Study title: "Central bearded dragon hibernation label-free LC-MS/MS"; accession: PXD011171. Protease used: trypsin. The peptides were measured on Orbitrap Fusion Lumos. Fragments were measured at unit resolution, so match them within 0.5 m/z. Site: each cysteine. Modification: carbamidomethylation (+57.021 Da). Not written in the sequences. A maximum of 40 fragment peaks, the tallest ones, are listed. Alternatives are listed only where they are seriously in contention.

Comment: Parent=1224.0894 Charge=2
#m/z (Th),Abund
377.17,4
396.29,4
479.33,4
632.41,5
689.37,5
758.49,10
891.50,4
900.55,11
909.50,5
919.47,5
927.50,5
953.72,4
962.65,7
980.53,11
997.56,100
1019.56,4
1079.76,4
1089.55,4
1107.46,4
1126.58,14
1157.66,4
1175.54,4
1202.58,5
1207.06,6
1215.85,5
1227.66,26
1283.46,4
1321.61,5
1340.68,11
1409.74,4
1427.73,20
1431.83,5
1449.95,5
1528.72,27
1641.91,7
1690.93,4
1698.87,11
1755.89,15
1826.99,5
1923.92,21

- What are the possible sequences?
  FSCEPAGGLTSLTEPPNGPGFGVR
Probability correct: 0.99

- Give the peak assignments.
    997.56 y10
  1528.72 y15
  1227.66 y12
  1923.92 y20
  1427.73 y14
  1755.89 y18
  1126.58 y11
  980.53 y10-NH3
  1698.87 y17
  900.55 y9
  1340.68 y13
  1641.91 y16
  962.65 y20 2+
  689.37 y7
  632.41 y6
  1202.58 b12-H2O
  1321.61 b13
  1826.99 y19
  919.47 b9
  1409.74 y14-H2O
  377.17 b3-H2O
  1107.46 b11
  891.50 a9
  1089.55 b11-H2O

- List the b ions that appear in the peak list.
  b9, b11 and b13.

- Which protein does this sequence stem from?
  NADH dehydrogenase [ubiquinone] flavoprotein 2, mitochondrial (NDUFV2, A0A6J0TPX2), residues 219 to 242.

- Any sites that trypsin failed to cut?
  There are none.